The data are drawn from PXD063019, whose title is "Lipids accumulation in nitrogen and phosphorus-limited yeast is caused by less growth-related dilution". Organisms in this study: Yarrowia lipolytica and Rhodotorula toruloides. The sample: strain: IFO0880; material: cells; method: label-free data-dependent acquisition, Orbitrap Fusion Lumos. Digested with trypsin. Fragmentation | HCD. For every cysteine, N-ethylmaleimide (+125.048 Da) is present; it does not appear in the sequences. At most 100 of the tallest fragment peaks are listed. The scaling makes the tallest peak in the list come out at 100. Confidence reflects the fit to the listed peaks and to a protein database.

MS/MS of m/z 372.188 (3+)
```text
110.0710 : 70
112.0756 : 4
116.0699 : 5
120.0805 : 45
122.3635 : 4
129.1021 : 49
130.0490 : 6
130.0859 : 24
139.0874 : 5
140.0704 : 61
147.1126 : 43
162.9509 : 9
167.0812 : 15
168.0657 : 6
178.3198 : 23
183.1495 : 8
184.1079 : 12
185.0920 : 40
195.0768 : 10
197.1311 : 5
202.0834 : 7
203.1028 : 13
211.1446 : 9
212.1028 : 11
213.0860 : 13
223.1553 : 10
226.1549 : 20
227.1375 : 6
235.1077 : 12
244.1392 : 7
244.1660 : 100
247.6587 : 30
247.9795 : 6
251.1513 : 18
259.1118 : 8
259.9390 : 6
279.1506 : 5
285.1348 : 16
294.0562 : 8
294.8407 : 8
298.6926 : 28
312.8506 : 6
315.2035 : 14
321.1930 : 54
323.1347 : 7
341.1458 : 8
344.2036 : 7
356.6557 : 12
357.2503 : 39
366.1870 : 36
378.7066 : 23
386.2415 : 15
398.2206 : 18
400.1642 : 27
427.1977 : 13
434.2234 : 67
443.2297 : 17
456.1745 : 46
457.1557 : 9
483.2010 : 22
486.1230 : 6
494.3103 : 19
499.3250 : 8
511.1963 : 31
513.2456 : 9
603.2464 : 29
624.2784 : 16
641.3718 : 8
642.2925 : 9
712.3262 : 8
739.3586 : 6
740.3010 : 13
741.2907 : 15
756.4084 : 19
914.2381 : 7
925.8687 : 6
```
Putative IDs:
* QTEDFHLPK	99%
Chemical formula: C50H75N13O16 | Bonds covered: 7 of 8 | Neutral mass: 1113.542 Da | Order not fixed by the main ion series: Q1-T2
Peak assignments: 110.0710 imm(H) | 120.0805 imm(F) | 129.1021 y1-H2O | 130.0859 y1-NH3 | 147.1126 y1 | 183.1495 int(LP-CO) | 211.1446 int(LP) | 212.1028 b2-H2O | 213.0860 b2-NH3 | 223.1553 int(HL-CO) | 226.1549 y2-H2O | 227.1375 y2-NH3 | 244.1660 y2 | 247.6587 y4^2 | 251.1513 int(HL) | 285.1348 int(FH) | 321.1930 y5^2 | 341.1458 b3-H2O | 357.2503 y3 | 366.1870 precursor-H2O^3 | 378.7066 y6^2 | 398.2206 int(FHL) | 400.1642 int(DFH) | 427.1977 b7-H2O^2 | 434.2234 y7-H2O^2 | 443.2297 y7^2 | 456.1745 b4-H2O | 457.1557 b4-NH3 | 494.3103 y4 | 513.2456 int(DFHL) | 603.2464 b5-H2O | 740.3010 b6-H2O | 741.2907 b6-NH3 | 756.4084 y6